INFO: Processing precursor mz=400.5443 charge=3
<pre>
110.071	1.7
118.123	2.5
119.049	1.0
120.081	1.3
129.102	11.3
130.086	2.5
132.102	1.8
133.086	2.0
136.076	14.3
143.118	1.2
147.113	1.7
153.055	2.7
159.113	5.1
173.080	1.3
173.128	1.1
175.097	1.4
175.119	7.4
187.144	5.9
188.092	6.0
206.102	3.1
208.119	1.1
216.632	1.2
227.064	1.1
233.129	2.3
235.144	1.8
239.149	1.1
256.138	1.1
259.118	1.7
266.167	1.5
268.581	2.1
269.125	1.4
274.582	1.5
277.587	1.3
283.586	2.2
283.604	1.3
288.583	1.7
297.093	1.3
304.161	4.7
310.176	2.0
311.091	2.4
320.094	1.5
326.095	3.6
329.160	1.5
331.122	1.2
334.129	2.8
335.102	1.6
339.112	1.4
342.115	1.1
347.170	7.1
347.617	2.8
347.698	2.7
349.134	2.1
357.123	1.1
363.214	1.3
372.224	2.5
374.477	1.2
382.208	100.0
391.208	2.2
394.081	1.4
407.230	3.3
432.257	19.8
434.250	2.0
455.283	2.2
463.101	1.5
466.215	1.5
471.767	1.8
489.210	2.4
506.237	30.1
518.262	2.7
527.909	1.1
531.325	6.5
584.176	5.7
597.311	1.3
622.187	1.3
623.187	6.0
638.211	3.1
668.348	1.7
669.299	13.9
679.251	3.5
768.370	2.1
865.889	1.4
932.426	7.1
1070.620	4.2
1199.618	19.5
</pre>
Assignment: RAYDYVKER - 99%
Molecular formula: C53H82N16O16; Theoretical neutral mass: 1198.6095 Da; Error: +1.3 ppm; Backbone bonds with an ion: 6 of 8; Neutral mass: 1198.611 Da
Ion assignments: 175.119 y1 +R, 304.161 y2 +E, 432.257 y3 +K, 216.632 y3 2+, 531.325 y4 +V, 266.167 y4 2+, 347.698 y5 2+ +Y, 391.208 b3 +RAY, 506.237 b4 +D, 669.299 b5 +Y, 768.370 b6 +V, 208.119 y3-NH3 2+, 489.210 b4-NH3, 363.214 a3, 1199.618 p, 136.076 imm Y

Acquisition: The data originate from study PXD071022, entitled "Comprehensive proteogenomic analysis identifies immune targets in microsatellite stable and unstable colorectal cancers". Source organism: Homo sapiens. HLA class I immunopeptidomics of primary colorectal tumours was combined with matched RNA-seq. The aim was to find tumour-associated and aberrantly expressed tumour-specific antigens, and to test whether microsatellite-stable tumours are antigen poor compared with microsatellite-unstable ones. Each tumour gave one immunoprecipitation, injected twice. Sample details: material: primary tumor tissue (colon); clinical group: colorectal adenocarcinoma; extract: HLA class I peptides (W6/32 immunoprecipitation). Undigested sample; no protease applied. Mass spectrometer: Orbitrap Ascend.